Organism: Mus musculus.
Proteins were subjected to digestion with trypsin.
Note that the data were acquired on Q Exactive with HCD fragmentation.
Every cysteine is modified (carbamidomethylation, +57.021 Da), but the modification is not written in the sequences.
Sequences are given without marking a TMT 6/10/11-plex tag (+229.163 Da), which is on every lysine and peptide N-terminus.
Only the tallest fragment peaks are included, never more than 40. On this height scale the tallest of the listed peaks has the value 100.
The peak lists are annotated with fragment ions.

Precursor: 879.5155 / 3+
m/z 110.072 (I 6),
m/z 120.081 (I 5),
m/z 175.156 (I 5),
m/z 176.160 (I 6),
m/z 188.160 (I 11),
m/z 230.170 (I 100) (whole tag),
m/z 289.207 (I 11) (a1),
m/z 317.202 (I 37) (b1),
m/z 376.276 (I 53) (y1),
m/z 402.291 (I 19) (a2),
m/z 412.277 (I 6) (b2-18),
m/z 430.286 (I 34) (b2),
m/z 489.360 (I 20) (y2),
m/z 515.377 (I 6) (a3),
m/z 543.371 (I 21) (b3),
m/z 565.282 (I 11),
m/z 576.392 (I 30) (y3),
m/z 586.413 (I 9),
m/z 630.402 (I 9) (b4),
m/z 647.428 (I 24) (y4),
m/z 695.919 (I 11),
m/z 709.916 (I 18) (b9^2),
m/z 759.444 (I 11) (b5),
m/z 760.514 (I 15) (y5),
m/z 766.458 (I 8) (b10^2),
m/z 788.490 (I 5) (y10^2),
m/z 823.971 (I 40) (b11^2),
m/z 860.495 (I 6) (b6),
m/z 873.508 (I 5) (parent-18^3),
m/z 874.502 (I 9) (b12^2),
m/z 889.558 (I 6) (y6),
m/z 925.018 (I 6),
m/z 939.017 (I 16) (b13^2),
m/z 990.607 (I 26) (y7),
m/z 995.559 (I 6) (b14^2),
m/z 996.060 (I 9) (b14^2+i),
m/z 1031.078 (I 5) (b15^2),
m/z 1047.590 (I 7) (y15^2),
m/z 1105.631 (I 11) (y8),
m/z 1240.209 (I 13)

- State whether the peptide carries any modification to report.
  None to report.

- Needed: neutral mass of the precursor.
  The value is 2635.525 Da, the product of (m/z − 1.00728) and 3.

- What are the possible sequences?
  SIISETSNKIDTEIASLK 99%

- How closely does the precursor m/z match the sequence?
  The computed m/z is 879.5157; the error is therefore -0.2 ppm.

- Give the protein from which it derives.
  Coiled-coil domain-containing protein 90B, mitochondrial (Ccdc90b, Q8C3X2), residues 204 to 221.

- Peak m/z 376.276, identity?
  Ion: y1. m/z: 376.276. Corresponds to the last residue (K), charge 1+.